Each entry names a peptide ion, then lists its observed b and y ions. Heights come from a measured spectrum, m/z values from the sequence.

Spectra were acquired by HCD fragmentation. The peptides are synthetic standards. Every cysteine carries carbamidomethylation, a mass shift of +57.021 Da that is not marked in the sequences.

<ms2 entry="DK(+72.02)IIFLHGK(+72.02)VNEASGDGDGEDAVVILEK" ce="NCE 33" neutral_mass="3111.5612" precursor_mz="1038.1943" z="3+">
<mzs>147.113 276.155 316.150 389.239 429.234 502.324 601.392 689.387 886.524 1196.667 1416.685</mzs>
<intensities>73 14 100 35 68 42 27 19 14 34 20</intensities>
<annotation>"y1" "y2" "b2" "y3" "b3" "y4" "y5" "b5" "y8" "b9" "y14"</annotation>
</ms2>

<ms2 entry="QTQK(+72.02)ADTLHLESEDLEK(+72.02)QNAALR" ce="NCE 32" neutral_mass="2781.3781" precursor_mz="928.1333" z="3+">
<mzs>175.119 230.114 288.203 315.166 336.693 358.172 359.240 430.277 436.751 501.272 544.320 557.814 558.288 604.817 615.328 629.325 669.338 672.379 744.352 834.889 845.400 872.495 912.958 955.953 958.484 969.500 1001.537 1020.024 1077.537 1113.056 1114.621 1120.040 1212.580 1213.114 1229.648 1277.143 1327.667 1358.691 1424.702 1445.723 1553.744 1574.766 1687.850 1910.898 1937.993</mzs>
<intensities>34 25 17 11 1 39 23 20 9 4 54 1 11 2 100 4 1 43 2 1 3 63 15 1 1 8 52 5 21 17 20 1 1 27 16 11 4 9 1 20 1 23 10 2 2</intensities>
<annotation>"y1" "b2" "y2" "b5^2" "y6^2" "b3" "y3" "y4" "y7^2" "y8^2" "y5" "y9^2" "b4" "b10^2" "y10^2" "b5" "b11^2" "y6" "b6" "b14^2" "b7" "y7" "y15^2" "b16^2" "b8" "y16^2" "y8" "y17^2" "y18^2" "y19^2" "y9" "b18^2" "b20^2" "y20^2" "y10" "y21^2" "y22^2" "y11" "b12" "y12" "b13" "y13" "y14" "b16" "y16"</annotation>
</ms2>

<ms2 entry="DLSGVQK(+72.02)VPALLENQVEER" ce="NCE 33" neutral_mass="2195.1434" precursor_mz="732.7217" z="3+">
<mzs>175.119 229.118 304.162 373.172 433.204 472.240 532.273 649.341 660.331 774.374 800.415 882.481 899.483 903.417 1016.501 1067.573 1129.585 1180.657 1200.622 1297.675</mzs>
<intensities>66 51 35 13 25 20 31 21 18 63 29 10 43 99 71 30 29 15 18 100</intensities>
<annotation>"y1" "b2" "y2" "b4" "y3" "b5" "y4" "y11^2" "y5" "y6" "b7" "b16^2" "b8" "y7" "y8" "b10" "y9" "b11" "y10" "y11"</annotation>
</ms2>

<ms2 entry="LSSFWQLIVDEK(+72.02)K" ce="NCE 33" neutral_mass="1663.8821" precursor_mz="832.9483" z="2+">
<mzs>147.113 201.123 288.155 347.229 435.224 476.271 591.298 621.303 690.367 749.362 803.451 862.446 916.535 1044.594 1230.673 1377.741 1464.773 1551.805</mzs>
<intensities>28 36 15 82 7 33 77 9 85 12 100 11 87 55 63 10 10 8</intensities>
<annotation>"y1" "b2" "b3" "y2" "b4" "y3" "y4" "b5" "y5" "b6" "y6" "b7" "y7" "y8" "y9" "y10" "y11" "y12"</annotation>
</ms2>

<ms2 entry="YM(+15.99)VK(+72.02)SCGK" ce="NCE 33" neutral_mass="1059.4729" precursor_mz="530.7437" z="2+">
<mzs>147.113 204.134 311.106 610.291</mzs>
<intensities>100 29 72 14</intensities>
<annotation>"y1" "y2" "b2" "b4"</annotation>
</ms2>

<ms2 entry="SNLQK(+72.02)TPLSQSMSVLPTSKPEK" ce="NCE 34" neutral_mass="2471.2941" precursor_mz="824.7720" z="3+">
<mzs>147.113 202.082 276.155 315.166 373.208 393.721 501.303 643.341 689.383 786.436 864.964 899.520 915.487 998.588 1085.620 1216.661 1303.693 1518.783 1728.920</mzs>
<intensities>45 93 12 38 58 16 22 14 10 100 27 34 16 17 26 13 21 13 14</intensities>
<annotation>"y1" "b2" "y2" "b3" "y3" "y7^2" "y4" "b5" "y6" "y7" "y16^2" "y8" "y17^2" "y9" "y10" "y11" "y12" "y14" "y16"</annotation>
</ms2>

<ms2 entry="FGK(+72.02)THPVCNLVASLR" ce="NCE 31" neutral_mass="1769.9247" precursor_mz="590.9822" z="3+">
<mzs>175.119 205.097 288.203 370.690 375.235 405.213 446.272 506.261 516.287 545.341 613.803 643.320 658.425 698.856 772.468 812.435 839.441 999.472</mzs>
<intensities>86 18 26 3 21 27 93 14 5 100 4 25 24 16 8 8 7 4</intensities>
<annotation>"y1" "b2" "y2" "b6^2" "y3" "b3" "y4" "b4" "y9^2" "y5" "b10^2" "b5" "y6" "b12^2" "y7" "y14^2" "b7" "b8"</annotation>
</ms2>

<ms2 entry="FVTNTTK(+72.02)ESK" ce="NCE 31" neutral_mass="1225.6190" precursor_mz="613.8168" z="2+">
<mzs>147.113 234.145 247.144 332.679 348.192 363.187 383.203 440.225 462.235 490.748 540.283 563.304 664.351 765.399 879.442 980.490 1079.558</mzs>
<intensities>6 13 44 1 6 6 1 4 1 3 1 12 17 23 22 100 5</intensities>
<annotation>"y1" "y2" "b2" "y5^2" "b3" "y3" "y6^2" "y7^2" "b4" "y8^2" "y9^2" "y4" "y5" "y6" "y7" "y8" "y9"</annotation>
</ms2>

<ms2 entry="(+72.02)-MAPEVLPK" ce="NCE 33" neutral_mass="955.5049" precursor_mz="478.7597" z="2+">
<mzs>147.113 204.069 244.166 275.106 341.710 357.250 456.318 585.361 682.413 753.451</mzs>
<intensities>37 100 93 9 82 25 16 22 66 18</intensities>
<annotation>"y1" "b1" "y2" "b2" "y6^2" "y3" "y4" "y5" "y6" "y7"</annotation>
</ms2>

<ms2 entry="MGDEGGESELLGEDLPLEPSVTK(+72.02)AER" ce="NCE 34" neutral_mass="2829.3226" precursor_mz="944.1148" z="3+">
<mzs>175.119 288.161 480.261 676.362 862.463 959.516 1005.383 1088.558 1118.467 1201.642 1298.695 1419.558</mzs>
<intensities>46 11 16 17 19 100 8 24 8 8 43 8</intensities>
<annotation>"y1" "y4^2" "y8^2" "y5" "y7" "y8" "b10" "y9" "b11" "y10" "y11" "b14"</annotation>
</ms2>

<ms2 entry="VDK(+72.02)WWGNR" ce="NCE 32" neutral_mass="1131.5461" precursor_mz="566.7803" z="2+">
<mzs>175.119 215.103 289.162 346.183 359.675 415.219 459.733 517.246 532.263 601.298 718.342 787.377 844.399 918.458 958.442 1033.485</mzs>
<intensities>17 18 5 63 1 54 12 2 100 7 91 1 1 29 1 32</intensities>
<annotation>"y1" "b2" "y2" "y3" "y5^2" "b3" "y6^2" "y7^2" "y4" "b4" "y5" "b5" "b6" "y6" "b7" "y7"</annotation>
</ms2>

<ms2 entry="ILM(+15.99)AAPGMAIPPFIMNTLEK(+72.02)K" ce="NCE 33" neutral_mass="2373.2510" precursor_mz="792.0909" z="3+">
<mzs>147.113 227.175 347.229 374.211 445.248 476.271 516.285 589.356 646.850 670.359 690.403 695.376 787.437 801.400 804.446 872.437 935.487 985.521 1048.571 1131.091 1195.639 1292.692 1389.745</mzs>
<intensities>8 2 24 5 9 5 20 3 13 9 4 100 7 22 12 24 15 5 11 1 9 21 41</intensities>
<annotation>"y1" "b2" "y2" "b3" "b4" "y3" "b5" "y4" "y10^2" "b7" "y5" "y11^2" "y13^2" "b8" "y6" "b9" "y7" "b10" "y8" "y20^2" "y9" "y10" "y11"</annotation>
</ms2>

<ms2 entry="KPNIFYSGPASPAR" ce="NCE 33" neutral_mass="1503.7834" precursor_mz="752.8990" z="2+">
<mzs>175.119 226.155 340.198 343.209 430.241 453.282 598.331 600.350 655.352 688.852 742.384 763.414 850.446 905.448 1052.516 1162.589 1165.600 1279.643 1330.679 1376.696</mzs>
<intensities>16 18 8 8 6 11 14 8 27 15 51 6 4 64 100 6 31 41 4 49</intensities>
<annotation>"y1" "b2" "b3" "y3" "y4" "b4" "y6" "b5" "y7" "y13^2" "y8" "b6" "b7" "y9" "y10" "b11" "y11" "y12" "b13" "y13"</annotation>
</ms2>

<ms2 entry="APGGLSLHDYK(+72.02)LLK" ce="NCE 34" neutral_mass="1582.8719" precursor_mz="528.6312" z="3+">
<mzs>147.113 169.097 187.144 226.119 260.197 283.140 373.281 494.777 551.319 573.397 594.835 679.888 708.398 736.460 756.925 851.487 988.546 1101.630 1188.662</mzs>
<intensities>50 25 3 7 29 8 11 33 5 8 11 19 100 22 12 42 36 8 14</intensities>
<annotation>"y1" "b2" "y3^2" "b3" "y2" "b4" "y3" "y7^2" "y8^2" "y4" "y9^2" "y11^2" "y12^2" "y5" "y13^2" "y6" "y7" "y8" "y9"</annotation>
</ms2>